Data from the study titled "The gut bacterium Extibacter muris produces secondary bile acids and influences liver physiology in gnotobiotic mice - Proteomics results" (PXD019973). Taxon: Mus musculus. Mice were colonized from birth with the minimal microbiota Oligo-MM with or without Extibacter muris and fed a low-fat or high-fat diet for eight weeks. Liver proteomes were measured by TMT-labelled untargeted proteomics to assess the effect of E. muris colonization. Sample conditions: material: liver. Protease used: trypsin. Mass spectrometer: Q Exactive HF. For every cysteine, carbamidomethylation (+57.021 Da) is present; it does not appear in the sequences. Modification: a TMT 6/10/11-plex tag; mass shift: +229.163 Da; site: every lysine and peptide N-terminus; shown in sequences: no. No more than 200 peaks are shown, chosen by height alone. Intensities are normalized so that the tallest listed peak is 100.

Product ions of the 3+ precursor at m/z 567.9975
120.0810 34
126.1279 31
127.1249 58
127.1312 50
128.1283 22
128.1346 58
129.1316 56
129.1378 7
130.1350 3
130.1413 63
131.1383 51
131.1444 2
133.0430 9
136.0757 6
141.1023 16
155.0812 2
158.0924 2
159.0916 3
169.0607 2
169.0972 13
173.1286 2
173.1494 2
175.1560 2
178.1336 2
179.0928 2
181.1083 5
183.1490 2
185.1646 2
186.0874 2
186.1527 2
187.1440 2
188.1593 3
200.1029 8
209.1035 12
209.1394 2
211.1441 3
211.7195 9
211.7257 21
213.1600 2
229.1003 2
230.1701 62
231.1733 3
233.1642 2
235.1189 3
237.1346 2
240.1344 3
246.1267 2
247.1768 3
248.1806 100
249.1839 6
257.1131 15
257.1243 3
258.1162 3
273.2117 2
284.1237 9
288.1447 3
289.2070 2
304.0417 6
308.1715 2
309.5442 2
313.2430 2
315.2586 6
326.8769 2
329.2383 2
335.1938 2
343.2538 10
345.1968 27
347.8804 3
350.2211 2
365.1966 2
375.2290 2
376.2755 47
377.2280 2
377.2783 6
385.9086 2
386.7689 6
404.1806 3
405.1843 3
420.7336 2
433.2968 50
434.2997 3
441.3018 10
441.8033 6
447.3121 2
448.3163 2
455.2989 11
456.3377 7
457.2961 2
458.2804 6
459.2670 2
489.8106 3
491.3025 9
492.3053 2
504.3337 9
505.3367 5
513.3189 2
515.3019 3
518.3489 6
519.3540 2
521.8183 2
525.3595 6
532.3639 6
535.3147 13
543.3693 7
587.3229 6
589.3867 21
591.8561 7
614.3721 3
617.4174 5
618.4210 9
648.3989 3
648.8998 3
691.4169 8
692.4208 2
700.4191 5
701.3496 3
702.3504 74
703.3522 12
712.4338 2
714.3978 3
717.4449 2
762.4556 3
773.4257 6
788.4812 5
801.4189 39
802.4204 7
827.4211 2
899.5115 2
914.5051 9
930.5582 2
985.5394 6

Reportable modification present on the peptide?
Yes - deamidation on N1.

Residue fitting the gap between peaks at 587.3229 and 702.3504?
The residue mass of aspartate (D) is 115.0269, which matches the gap of 115.0275.

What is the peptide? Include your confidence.
N[Deamidated]IEDVIAQGVGK
Confidence in the match: firm
Alternatives: nothing close

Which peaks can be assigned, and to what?
* 126.1279 = tag reporter
* 127.1249 = tag reporter
* 127.1312 = tag reporter
* 128.1283 = tag reporter
* 128.1346 = tag reporter
* 129.1316 = tag reporter
* 129.1378 = tag reporter
* 130.1350 = tag reporter
* 130.1413 = tag reporter
* 131.1383 = tag reporter
* 131.1444 = tag reporter
* 230.1701 = tag ion
* 231.1733 = tag ion isotope
* 257.1243 = internal AQG
* 345.1968 = b1
* 376.2755 = y1
* 377.2783 = y1 isotope
* 433.2968 = y2
* 434.2997 = y2 isotope
* 458.2804 = b2
* 532.3639 = y3
* 587.3229 = b3
* 589.3867 = y4
* 700.4191 = y5-17
* 702.3504 = b4
* 703.3522 = b4 isotope
* 717.4449 = y5
* 773.4257 = a5
* 788.4812 = y6
* 801.4189 = b5
* 802.4204 = b5 isotope
* 914.5051 = b6
* 985.5394 = b7

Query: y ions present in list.
y1, y2, y3, y4, y5 and y6.

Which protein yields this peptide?
Large ribosomal subunit protein P2 (Rplp2, P99027), residues 50 to 61; number of other genes with the same peptide: 1.

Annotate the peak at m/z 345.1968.
m/z 345.1968: b1, the first residue (N), charge 1+.